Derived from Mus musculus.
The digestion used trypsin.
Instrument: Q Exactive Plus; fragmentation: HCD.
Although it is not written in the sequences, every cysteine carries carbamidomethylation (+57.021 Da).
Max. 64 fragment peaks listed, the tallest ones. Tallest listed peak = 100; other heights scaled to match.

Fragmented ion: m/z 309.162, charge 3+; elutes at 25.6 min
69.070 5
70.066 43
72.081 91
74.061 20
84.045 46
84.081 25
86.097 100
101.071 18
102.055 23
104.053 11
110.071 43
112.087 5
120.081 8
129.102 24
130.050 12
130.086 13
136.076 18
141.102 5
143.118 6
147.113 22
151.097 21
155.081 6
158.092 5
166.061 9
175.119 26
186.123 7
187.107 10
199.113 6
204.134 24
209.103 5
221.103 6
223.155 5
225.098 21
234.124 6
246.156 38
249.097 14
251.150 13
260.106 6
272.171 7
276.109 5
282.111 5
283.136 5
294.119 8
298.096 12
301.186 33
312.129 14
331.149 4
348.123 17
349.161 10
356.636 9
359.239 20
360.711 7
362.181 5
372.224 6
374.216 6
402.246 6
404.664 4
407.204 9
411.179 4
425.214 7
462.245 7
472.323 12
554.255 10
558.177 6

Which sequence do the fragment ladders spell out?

Precursor m/z 309.162, charge 3+, neutral mass 924.464 Da.

y ions in order from the C-terminus, measured from water plus a proton (19.018):
y1 147.113: +128.095 = K
y2 204.134: +57.021 = G
y3 301.186: +97.052 = P
y4 372.224: +71.038 = A
What is left from the last y ion to MH+: 553.25 = residues not identified by this step

From the N-terminus, the b series, with one proton (1.007) as its origin:
b2 225.098: +224.091 = tentatively H + S, order unknown
b3 312.129: +87.031 = S
b4 425.214: +113.085 = L/I
b5 554.255: +129.041 = E

Partial sequence: {224.091}SLEAPGK. Leu and Ile weigh the same, so both are written L.

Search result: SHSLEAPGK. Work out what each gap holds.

SH weighs 224.091, for the gap of 224.091.
Whole peptide: calculated 924.466 Da, measured 924.464.

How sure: 99%
Assignments: 70.066 is immonium P, 74.061 is y1^2, 84.045 is immonium E-H2O, 84.081 is immonium K-NH3, 86.097 is immonium L/I, 102.055 is immonium E, 110.071 is immonium H, 129.102 is y1-H2O, 130.086 is y1-NH3, 147.113 is y1, 151.097 is y3^2, 155.081 is internal PG, 186.123 is y2-H2O, 187.107 is y2-NH3, 204.134 is y2, 225.098 is b2, 294.119 is b3-H2O, 301.186 is y3, 312.129 is b3, 372.224 is y4, 407.204 is b4-H2O, 425.214 is b4, 554.255 is b5